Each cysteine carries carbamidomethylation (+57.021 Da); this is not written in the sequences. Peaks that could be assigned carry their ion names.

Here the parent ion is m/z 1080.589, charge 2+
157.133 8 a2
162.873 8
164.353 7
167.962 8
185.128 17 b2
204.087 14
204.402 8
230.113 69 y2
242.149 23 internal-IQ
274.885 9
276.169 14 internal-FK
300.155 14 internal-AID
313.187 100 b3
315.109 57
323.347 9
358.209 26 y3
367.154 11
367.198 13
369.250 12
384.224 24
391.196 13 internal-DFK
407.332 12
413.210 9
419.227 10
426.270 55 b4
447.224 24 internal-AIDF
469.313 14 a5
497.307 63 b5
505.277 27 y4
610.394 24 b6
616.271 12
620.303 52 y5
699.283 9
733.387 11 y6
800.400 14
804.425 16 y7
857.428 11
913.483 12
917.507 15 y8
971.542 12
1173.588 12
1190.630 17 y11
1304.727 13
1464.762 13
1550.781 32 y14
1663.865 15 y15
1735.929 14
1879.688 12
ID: AIQLAISCLSSVLAIDFKPN
Confidence: confident, 99%
Elemental formula: C97H162N24O29S
Calculated monoisotopic mass: 2159.1660 Da
Matched intensity: 65%
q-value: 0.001
From protein: Proteasome subunit alpha type-6 (Prosalpha1, Q9XZJ4)
Location: 192-211
Species: Drosophila melanogaster
Neutral mass: 2159.163 Da
Termini: one end was not made by the enzyme

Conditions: Origin (species): Drosophila melanogaster. The sample: material: ovary; extract: streptavidin-enriched biotinylated peptides. The peptides result from digestion with trypsin. Instrument: Orbitrap Eclipse; fragmentation: HCD.